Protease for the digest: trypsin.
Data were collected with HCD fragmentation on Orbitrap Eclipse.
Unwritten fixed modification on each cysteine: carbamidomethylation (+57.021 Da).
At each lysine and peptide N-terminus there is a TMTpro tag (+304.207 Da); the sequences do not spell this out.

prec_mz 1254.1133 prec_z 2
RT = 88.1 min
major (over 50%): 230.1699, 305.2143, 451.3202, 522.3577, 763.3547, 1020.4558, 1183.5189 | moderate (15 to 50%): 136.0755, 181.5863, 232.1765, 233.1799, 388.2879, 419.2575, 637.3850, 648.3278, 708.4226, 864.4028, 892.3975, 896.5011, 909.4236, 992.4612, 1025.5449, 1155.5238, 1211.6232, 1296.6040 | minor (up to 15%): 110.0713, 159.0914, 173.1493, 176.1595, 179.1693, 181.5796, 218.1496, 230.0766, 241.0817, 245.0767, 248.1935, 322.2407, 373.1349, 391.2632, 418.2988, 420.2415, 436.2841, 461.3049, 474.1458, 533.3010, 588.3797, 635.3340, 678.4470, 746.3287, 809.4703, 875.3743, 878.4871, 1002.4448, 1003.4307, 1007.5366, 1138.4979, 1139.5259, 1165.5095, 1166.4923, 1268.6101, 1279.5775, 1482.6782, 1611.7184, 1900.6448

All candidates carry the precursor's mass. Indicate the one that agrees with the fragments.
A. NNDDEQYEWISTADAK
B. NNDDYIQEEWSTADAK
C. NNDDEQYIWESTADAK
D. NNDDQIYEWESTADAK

NNDDEQYIWESTADAK, labeled C.

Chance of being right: 99%
Peak labels: y1 = 451.3202; y2 = 522.3577; y3 = 637.3850; y4 = 708.4226; y5 = 809.4703; y6 = 896.5011; y7 = 1025.5449; y8 = 1211.6232; b1 = 419.2575; b2 = 533.3010; b3 = 648.3278; b4 = 763.3547; b5 = 892.3975; b6 = 1020.4558; b7 = 1183.5189; b8 = 1296.6040; b9 = 1482.6782; b10 = 1611.7184; y6-H2O = 878.4871; y7-H2O = 1007.5366; b4-NH3 = 746.3287; b5-NH3 = 875.3743; b6-H2O = 1002.4448; b6-NH3 = 1003.4307; b7-H2O = 1165.5095; b7-NH3 = 1166.4923; b8-NH3 = 1279.5775; a1 = 391.2632; a5 = 864.4028; a6 = 992.4612; a7 = 1155.5238; a8 = 1268.6101; ND internal = 230.0766; DE internal = 245.0767; DEQ internal = 373.1349; NDDE internal = 474.1458; immonium Y = 136.0755; immonium W = 159.0914; whole tag = 305.2143